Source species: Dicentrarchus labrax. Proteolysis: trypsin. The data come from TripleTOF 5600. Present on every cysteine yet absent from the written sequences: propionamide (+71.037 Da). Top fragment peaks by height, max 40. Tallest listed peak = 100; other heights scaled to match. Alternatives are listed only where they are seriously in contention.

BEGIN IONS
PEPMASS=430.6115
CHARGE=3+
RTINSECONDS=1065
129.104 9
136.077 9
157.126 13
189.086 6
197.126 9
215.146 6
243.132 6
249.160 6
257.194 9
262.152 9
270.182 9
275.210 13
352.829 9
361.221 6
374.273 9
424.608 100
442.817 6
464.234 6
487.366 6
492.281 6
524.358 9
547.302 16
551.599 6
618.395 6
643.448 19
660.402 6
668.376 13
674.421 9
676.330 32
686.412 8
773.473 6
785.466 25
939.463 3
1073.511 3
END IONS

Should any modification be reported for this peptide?
No, none.

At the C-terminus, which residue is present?
Residue: lysine (K).

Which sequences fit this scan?
ELYLKGVIVKK - 0.99

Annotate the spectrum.
  136.077 Y immonium
  243.132 b2
  270.182 internal-GVI
  275.210 y2
  374.273 y3
  424.608 precursor-H2O+++
  442.817 y8++
  487.366 y4
  524.358 y9++
  643.448 y6
  785.466 b7-H2O

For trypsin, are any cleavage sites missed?
2 in total, after K5 and K10.